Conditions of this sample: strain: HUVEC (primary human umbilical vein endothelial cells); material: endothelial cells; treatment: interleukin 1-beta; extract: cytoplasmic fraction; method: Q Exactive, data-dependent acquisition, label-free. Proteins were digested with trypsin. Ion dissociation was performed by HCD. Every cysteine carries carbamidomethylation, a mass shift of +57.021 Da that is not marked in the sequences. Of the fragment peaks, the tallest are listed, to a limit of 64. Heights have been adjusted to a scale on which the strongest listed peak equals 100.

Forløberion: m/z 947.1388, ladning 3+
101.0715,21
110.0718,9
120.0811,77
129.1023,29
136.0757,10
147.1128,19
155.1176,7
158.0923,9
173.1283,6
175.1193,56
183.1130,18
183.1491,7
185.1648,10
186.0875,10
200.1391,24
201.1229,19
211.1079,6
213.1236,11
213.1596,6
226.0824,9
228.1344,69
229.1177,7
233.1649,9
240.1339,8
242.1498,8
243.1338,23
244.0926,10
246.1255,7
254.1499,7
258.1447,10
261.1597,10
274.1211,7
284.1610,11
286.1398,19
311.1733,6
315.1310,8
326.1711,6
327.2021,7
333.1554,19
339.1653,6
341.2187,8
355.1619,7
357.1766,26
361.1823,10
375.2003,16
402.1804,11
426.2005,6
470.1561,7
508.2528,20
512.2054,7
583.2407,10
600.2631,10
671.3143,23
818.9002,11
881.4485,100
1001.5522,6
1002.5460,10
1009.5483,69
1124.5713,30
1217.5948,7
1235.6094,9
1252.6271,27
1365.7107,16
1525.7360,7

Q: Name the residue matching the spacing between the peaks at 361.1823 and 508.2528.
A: Between the peaks lies a gap of 147.0705, matching phenylalanine (F), for which the residue mass is 147.0684.

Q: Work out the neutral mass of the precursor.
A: 2838.395 Da, obtained as 3 × (m/z − 1.00728).

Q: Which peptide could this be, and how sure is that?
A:
* GDLENAFLNLVQCIQN[+0.9840]KPLYFADR (confident)

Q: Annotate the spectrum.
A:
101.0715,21 Imm-Q
110.0718,9 unassigned
120.0811,77 Imm-F
129.1023,29 unassigned
136.0757,10 Imm-Y
147.1128,19 unassigned
155.1176,7 unassigned
158.0923,9 y1-NH3
173.1283,6 unassigned
175.1193,56 y1
183.1130,18 unassigned
183.1491,7 unassigned
185.1648,10 int. LV-CO
186.0875,10 int. NA
200.1391,24 int. LN-CO
201.1229,19 int. DL-CO
211.1079,6 unassigned
213.1236,11 unassigned
213.1596,6 int. LV
226.0824,9 int. EN-H2O
228.1344,69 int. LN
229.1177,7 int. DL
233.1649,9 int. FL-CO
240.1339,8 unassigned
242.1498,8 int. IQ
243.1338,23 int. LE
244.0926,10 int. EN
246.1255,7 int. CI-CO
254.1499,7 unassigned
258.1447,10 a3
261.1597,10 int. FL
274.1211,7 int. CI
284.1610,11 unassigned
286.1398,19 b3
311.1733,6 unassigned
315.1310,8 int. ENA
326.1711,6 unassigned
327.2021,7 int. NLV
333.1554,19 int. NAF
339.1653,6 int. LEN-H2O
341.2187,8 int. LNL
355.1619,7 unassigned
357.1766,26 int. LEN
361.1823,10 y3
375.2003,16 int. FLN
402.1804,11 int. QCI
426.2005,6 unassigned
470.1561,7 unassigned
508.2528,20 y4
512.2054,7 b5-NH3
583.2407,10 b6-NH3
600.2631,10 b6
671.3143,23 y5
818.9002,11 y13-NH3++
881.4485,100 y7
1001.5522,6 unassigned
1002.5460,10 unassigned
1009.5483,69 y8
1124.5713,30 y9
1217.5948,7 unassigned
1235.6094,9 y10-NH3
1252.6271,27 y10
1365.7107,16 y11
1525.7360,7 y12

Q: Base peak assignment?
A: At m/z 881.4485: y7, corresponding to the last 7 residues (PLYFADR), charge 1+.

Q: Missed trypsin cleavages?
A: No.

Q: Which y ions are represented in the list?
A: y1, y3, y4, y5, y7, y8, y9, y10, y11 and y12.

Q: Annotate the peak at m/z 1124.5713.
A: For m/z 1124.5713, the assignment is y9: the last 9 residues (NKPLYFADR), charge 1+.